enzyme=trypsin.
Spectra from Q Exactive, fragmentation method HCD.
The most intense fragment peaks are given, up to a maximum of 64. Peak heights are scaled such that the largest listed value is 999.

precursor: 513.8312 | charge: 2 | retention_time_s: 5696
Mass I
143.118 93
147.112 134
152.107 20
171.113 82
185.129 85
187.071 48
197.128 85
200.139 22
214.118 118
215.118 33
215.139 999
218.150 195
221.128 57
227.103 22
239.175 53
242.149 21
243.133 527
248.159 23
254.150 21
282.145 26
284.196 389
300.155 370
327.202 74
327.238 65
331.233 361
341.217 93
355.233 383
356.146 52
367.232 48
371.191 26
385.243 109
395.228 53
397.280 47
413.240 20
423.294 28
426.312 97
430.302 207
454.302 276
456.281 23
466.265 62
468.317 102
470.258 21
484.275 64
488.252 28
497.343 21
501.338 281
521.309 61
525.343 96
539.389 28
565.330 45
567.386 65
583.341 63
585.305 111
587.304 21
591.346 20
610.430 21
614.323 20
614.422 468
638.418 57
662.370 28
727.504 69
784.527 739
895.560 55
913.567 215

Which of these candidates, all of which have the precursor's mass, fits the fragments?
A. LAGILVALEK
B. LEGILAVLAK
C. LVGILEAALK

B, sequence LEGILAVLAK.

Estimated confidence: high
Identified fragments: a2 215.14, y8 784.53, b2 243.13, y6 614.42, internal GIL 284.20, internal GILA 355.23, b3 300.16, y3 331.23, y5 501.34, y9 913.57, y4 430.30, y2 218.15, y1 147.11, a4 385.24, internal GI-CO 143.12, internal LA 185.13, internal GI 171.11, y7 727.50, y9-H2O 895.56, b4-H2O 395.23, internal EG 187.07, internal ILAV 397.28, b3-H2O 282.15, y2-H2O 200.14, b4 413.24